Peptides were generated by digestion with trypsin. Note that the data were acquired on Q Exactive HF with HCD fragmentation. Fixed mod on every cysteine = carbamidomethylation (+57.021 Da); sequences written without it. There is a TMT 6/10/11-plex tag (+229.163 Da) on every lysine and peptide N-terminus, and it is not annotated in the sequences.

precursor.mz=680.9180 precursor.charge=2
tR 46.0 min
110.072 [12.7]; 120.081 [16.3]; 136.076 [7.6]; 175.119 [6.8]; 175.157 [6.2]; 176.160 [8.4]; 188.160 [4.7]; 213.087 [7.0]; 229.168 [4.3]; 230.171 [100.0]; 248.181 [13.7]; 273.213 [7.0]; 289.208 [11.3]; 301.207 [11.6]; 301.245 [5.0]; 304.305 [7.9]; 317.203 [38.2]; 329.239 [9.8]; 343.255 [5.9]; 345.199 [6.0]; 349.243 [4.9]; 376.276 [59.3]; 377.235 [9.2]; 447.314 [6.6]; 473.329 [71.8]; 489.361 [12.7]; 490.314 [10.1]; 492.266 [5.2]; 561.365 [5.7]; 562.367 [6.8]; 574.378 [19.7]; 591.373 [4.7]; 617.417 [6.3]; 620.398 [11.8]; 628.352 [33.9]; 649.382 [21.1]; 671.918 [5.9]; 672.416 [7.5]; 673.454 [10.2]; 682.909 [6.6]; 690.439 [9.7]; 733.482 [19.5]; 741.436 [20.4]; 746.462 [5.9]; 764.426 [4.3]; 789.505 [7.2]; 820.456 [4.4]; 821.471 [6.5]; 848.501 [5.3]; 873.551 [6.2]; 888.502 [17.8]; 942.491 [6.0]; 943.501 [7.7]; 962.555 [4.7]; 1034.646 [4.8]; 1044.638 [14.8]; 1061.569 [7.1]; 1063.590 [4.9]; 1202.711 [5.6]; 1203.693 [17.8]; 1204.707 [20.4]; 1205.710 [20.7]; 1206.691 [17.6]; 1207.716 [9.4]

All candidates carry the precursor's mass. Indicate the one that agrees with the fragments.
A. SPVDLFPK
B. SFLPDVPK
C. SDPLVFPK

A, i.e. SPVDLFPK.

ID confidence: 99%
Peak identities: 376.28 [y1], 473.33 [y2], 620.40 [y3], 733.48 [y4], 848.50 [y5], 1044.64 [y7], 317.20 [b1], 628.35 [b4], 741.44 [b5], 888.50 [b6], 289.21 [a1], 671.92 [prec-H2O(2+)], 120.08 [imm F], 230.17 [whole tag], 672.42 [prec-H2O(2+) isotope]